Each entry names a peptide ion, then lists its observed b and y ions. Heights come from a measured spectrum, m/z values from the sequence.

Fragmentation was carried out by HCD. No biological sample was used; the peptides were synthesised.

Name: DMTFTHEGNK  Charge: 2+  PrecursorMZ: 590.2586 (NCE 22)
(147.113;10) "y1"
(247.075;41) "b2"
(261.156;3) "y2"
(318.177;16) "y3"
(343.167;2) "y6²⁺"
(348.122;32) "b3"
(416.701;10) "y7²⁺"
(447.220;15) "y4"
(467.225;100) "y8²⁺"
(495.191;3) "b4"
(532.745;48) "y9²⁺"
(584.279;28) "y5"
(596.238;6) "b5"
(685.326;49) "y6"
(733.297;6) "b6"
(832.395;55) "y7"
(862.340;11) "b7"
(919.361;3) "b8"
(933.442;56) "y8"
(1033.404;12) "b9"

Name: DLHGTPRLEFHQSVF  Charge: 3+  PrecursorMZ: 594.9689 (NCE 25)
(166.086;100) "y1"
(229.118;17) "b2"
(265.155;11) "y2"
(366.177;22) "b3"
(652.331;22) "b11²⁺"
(709.365;33) "y12²⁺"
(716.360;22) "b12²⁺"
(759.876;22) "b13²⁺"
(777.894;22) "y13²⁺"
(809.410;17) "b14²⁺"

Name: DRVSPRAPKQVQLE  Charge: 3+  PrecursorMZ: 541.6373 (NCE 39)
(148.060;77) "y1"
(261.145;34) "y2"
(272.135;10) "b2"
(356.198;16) "b6²⁺"
(391.717;16) "b7²⁺"
(440.243;16) "b8²⁺"
(458.236;8) "b4"
(504.291;63) "b9²⁺"
(568.320;100) "b10²⁺"
(617.854;34) "b11²⁺"
(681.884;59) "b12²⁺"
(738.426;6) "b13²⁺"
(782.427;2) "b7"
(879.480;4) "b8"

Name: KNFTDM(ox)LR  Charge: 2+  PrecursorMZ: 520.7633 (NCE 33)
(175.119;24) "y1"
(243.145;16) "b2"
(288.203;5) "y2"
(390.214;9) "b3"
(399.694;2) "y6²⁺"
(435.238;24) "y3"
(550.265;20) "y4"
(606.288;9) "b5"
(651.313;51) "y5"
(753.324;2) "b6"
(798.381;76) "y6"
(912.424;100) "y7"

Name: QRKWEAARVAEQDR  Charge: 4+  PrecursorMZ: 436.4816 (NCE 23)
(175.119;14) "y1"
(364.696;5) "b5²⁺"
(413.262;9) "b3"
(437.230;100) "y7²⁺"
(444.221;9) "y11³⁺"
(472.749;9) "y8²⁺"
(508.268;41) "y9²⁺"
(523.602;14) "b13³⁺"
(572.789;18) "y10²⁺"

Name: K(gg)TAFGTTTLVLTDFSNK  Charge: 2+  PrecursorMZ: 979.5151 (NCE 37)
(147.113;31) "y1"
(261.156;72) "y2"
(344.193;33) "b2"
(348.188;75) "y3"
(415.230;35) "b3"
(495.256;100) "y4"
(518.277;17) "b9²⁺"
(562.298;19) "b4"
(610.283;59) "y5"
(711.331;86) "y6"
(720.367;19) "b6"
(824.415;87) "y7"
(923.483;42) "y8"
(1036.567;29) "y9"
(1137.615;18) "y10"
(1396.732;28) "y13"

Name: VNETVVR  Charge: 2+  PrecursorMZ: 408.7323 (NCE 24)
(175.119;12) "y1"
(214.119;40) "b2"
(274.187;15) "y2"
(343.161;7) "b3"
(359.198;7) "y6²⁺"
(373.256;38) "y3"
(444.209;1) "b4"
(474.303;48) "y4"
(603.346;100) "y5"
(717.389;79) "y6"

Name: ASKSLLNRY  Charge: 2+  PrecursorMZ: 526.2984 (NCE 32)
(159.076;5) "b2"
(182.081;21) "y1"
(287.171;7) "b3"
(338.182;6) "y2"
(374.203;11) "b4"
(435.761;7) "b8²⁺"
(447.264;45) "y7²⁺"
(452.225;16) "y3"
(487.287;4) "b5"
(490.780;25) "y8²⁺"
(565.309;33) "y4"
(600.372;2) "b6"
(678.393;34) "y5"
(765.425;100) "y6"
(893.520;9) "y7"
(980.552;1) "y8"

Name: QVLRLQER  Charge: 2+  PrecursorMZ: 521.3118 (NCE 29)
(175.119;100) "y1"
(228.134;10) "b2"
(304.162;6) "y2"
(407.748;7) "y6²⁺"
(432.220;25) "y3"
(457.283;8) "y7²⁺"
(497.319;7) "b4"
(545.304;43) "y4"
(738.462;6) "b6"
(867.505;71) "b7"

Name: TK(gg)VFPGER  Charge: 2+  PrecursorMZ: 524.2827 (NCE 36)
(175.119;16) "y1"
(344.193;8) "b2"
(361.183;5) "y3"
(443.261;8) "b3"
(458.236;52) "y4"
(473.759;2) "y7²⁺"
(590.330;1) "b4"
(605.304;57) "y5"
(704.373;100) "y6"
(946.510;5) "y7"

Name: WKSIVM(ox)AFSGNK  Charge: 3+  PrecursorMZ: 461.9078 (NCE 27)
(147.113;17) "y1"
(261.156;9) "y2"
(276.642;9) "y5²⁺"
(307.687;2) "b5²⁺"
(315.182;5) "b2"
(318.177;18) "y3"
(381.204;11) "b6²⁺"
(385.679;12) "y7²⁺"
(402.214;3) "b3"
(405.209;81) "y4"
(416.723;3) "b7²⁺"
(515.298;15) "b4"
(552.278;65) "y5"
(599.318;23) "y11²⁺"
(614.366;20) "b5"
(623.315;100) "y6"
(761.401;5) "b6"
(770.350;30) "y7"
(832.439;11) "b7"
(869.419;5) "y8"
(1069.535;2) "y10"

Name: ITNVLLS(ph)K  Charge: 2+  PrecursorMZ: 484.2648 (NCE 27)
(147.113;5) "y1"
(215.139;100) "b2"
(314.111;14) "y2"
(329.182;18) "b3"
(427.195;7) "y3"
(427.723;3) "y7²⁺"
(428.250;21) "b4"
(540.279;32) "y4"
(639.348;19) "y5"
(654.419;2) "b6"
(753.391;91) "y6"
(854.438;83) "y7"

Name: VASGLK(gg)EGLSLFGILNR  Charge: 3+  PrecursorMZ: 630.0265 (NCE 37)
(171.113;27) "b2"
(175.119;19) "y1"
(258.145;8) "b3"
(289.162;8) "y2"
(315.166;3) "b4"
(360.214;4) "y6²⁺"
(402.246;27) "y3"
(428.250;3) "b5"
(485.272;5) "b9²⁺"
(515.330;13) "y4"
(572.352;94) "y5"
(670.388;5) "b6"
(719.420;100) "y6"
(799.431;6) "b7"
(832.504;23) "y7"
(919.536;34) "y8"
(969.536;5) "b9"
(1032.620;5) "y9"
(1056.568;4) "b10"
(1089.641;24) "y10"
(1218.684;18) "y11"

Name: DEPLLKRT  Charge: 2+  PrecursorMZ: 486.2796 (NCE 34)
(120.066;6) "y1"
(245.077;14) "b2"
(276.167;4) "y2"
(315.719;4) "y5²⁺"
(342.130;3) "b3"
(364.245;100) "y6²⁺"
(404.262;11) "y3"
(428.766;2) "y7²⁺"
(455.214;1) "b4"
(517.346;27) "y4"
(630.430;16) "y5"
(727.482;36) "y6"